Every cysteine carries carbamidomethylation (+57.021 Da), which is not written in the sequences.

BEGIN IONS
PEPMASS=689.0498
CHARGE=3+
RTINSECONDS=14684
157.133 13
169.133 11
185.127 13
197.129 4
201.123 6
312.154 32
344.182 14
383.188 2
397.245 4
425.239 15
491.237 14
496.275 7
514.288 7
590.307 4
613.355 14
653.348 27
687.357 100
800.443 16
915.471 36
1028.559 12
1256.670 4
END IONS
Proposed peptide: ALESLVPVDIIDLPVGMQR
How sure: 0.99
Also possible: none in contention
Modifications: none | Formula: C92H157N23O28S | Theoretical neutral mass: 2064.1289 Da | Cleavages seen: 10 of 18 | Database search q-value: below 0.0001 | Species: Pseudomonas putida | Observed mass: 2064.128 Da
Peak annotations: 157.133 a2+ | 169.133 int. VP-CO | 185.127 b2+ | 197.129 int. VP | 201.123 int. SL | 312.154 int. PVD | 344.182 y6++ | 383.188 b4-H2O+ | 397.245 int. SLVP | 425.239 int. PVDI | 491.237 y4+ | 496.275 b5-H2O+ | 514.288 b5+ | 590.307 y5+ | 613.355 b6+ | 653.348 int. PVDIID | 687.357 y6+ | 800.443 y7+ | 915.471 y8+ | 1028.559 y9+ | 1256.670 y11+

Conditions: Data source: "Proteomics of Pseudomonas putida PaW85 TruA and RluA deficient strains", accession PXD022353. The biological material was derived from Pseudomonas putida KT2440. Sample conditions: strain: PaW85 (KT2440 isogenic); material: whole cells; genotype: wild type; medium: M9 glucose + casamino acids; time: mid-log phase. Proteolytic enzyme: trypsin. Recorded on LTQ Orbitrap XL.